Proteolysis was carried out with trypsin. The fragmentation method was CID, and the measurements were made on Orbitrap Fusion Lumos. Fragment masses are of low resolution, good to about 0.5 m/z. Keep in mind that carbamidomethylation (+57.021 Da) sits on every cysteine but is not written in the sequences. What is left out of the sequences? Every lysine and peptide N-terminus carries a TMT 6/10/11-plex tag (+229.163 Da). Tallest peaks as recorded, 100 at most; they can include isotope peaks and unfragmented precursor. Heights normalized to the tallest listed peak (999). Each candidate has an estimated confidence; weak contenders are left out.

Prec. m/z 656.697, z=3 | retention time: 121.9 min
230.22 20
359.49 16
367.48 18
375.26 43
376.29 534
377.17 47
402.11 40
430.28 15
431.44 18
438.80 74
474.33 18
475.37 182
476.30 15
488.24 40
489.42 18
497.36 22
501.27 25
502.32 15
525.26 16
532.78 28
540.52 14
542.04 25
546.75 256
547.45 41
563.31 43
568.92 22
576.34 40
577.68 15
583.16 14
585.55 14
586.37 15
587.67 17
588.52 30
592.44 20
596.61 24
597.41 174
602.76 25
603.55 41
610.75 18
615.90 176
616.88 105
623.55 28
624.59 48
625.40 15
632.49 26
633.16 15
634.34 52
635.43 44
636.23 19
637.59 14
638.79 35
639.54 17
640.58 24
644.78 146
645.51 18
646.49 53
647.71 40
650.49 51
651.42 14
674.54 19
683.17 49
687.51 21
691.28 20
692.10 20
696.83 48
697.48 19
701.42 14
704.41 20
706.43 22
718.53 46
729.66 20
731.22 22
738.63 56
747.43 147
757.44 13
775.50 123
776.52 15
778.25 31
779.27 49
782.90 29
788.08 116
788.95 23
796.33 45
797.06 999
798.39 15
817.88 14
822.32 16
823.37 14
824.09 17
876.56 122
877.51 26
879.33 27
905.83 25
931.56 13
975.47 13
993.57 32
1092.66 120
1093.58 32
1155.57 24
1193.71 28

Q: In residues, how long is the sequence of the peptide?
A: Peptide length = 15 residues.

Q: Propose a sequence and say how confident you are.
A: YGIAGSTNVTGDQVK
Assignment confidence: 0.99

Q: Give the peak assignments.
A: 797.06: b(14)^2, 376.29: y(1), 546.75: b(9)^2, 475.37: y(2), 597.41: b(10)^2, 747.43: b(13)^2, 775.50: y(5), 876.56: y(6), 1092.66: b(9), 788.08: b(14)-H2O^2, 438.80: y(6)^2, 634.34: b(4), 377.17: y(1) isotope, 718.53: y(4), 563.31: b(3), 603.55: y(3), 993.57: b(8), 1093.58: b(9) isotope, 1193.71: b(10), 877.51: y(6) isotope, 497.36: b(8)^2, 476.30: y(2) isotope, 776.52: y(5) isotope